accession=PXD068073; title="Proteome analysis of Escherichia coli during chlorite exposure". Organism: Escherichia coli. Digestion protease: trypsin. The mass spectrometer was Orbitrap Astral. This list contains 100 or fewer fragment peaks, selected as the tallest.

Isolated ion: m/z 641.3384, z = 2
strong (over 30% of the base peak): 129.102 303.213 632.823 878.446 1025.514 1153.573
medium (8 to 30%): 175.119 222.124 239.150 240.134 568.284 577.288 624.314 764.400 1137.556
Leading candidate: KQFNANFEKR, probability 99%
Modified residues: none | Molecular formula: C57H88N18O16 | Share of listed intensity explained: 77% | Bond coverage: 6 of 9 | From protein: Periplasmic chaperone Spy (spy, Q8XDZ4) | Residues the ladder does not order: A5-E8
Marked peaks: y1 = 175.119; b2-H2O = 239.150; b2-NH3 = 240.134; y2 = 303.213; y9-H2O(2+) = 568.284; y9(2+) = 577.288; precursor-NH3(2+) = 632.823; y6 = 764.400; y7 = 878.446; y8 = 1025.514; y9 = 1153.573